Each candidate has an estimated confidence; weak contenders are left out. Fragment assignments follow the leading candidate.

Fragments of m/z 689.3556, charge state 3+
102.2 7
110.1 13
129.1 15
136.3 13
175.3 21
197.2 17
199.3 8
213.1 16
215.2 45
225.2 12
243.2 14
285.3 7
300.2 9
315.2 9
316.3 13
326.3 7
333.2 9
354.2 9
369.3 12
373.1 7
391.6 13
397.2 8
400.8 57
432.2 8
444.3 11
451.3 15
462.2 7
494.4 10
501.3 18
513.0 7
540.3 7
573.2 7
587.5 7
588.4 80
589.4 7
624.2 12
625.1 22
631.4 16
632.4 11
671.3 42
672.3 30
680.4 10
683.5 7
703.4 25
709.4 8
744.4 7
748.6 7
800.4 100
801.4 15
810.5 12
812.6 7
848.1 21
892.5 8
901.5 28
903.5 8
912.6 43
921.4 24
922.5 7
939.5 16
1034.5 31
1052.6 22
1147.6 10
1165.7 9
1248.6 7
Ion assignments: 175.3 is y1 +R | 501.3 is y4 +PTQ | 588.4 is y5 +S | 703.4 is y6 +D | 800.4 is y7 +P | 400.8 is y7++ | 901.5 is y8 +T | 451.3 is y8++ | 748.6 is y13++ | 812.6 is y14++ +Q | 848.1 is y15++ +A | 912.6 is y16++ +E | 243.2 is b2 +EL | 939.5 is b8 | 1052.6 is b9 +L | 1165.7 is b10 +I | 285.3 is y2-H2O | 903.5 is y16-H2O++ | 225.2 is b2-H2O | 354.2 is b3-H2O | 709.4 is b6-H2O | 921.4 is b8-H2O | 1034.5 is b9-H2O | 1248.6 is b11-H2O | 102.2 is a1 | 215.2 is a2 | 683.5 is parent-H2O+++ | 589.4 is y5 iso1 | 801.4 is y7 iso1
Putative peptide: ELEAQRPDLITPDSPTQR
Confidence: confident
Modifications: none | Molecular formula: C87H144N26O32 | Calculated mass: 2065.0440 Da | Explained intensity: 61% | Precursor neutral mass: 2065.045 Da | Stretches of unproven order: E1-L2, R6-D8, P15-Q17

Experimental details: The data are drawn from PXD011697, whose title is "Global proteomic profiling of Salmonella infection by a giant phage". Recorded for this sample: organism: Salmonella enterica serovar Typhimurium; material: cells; medium: M9CA medium with glucose. The digesting enzyme was trypsin. The instrument was Orbitrap Fusion Lumos. The fragment scans are low resolution (about ±0.5 m/z).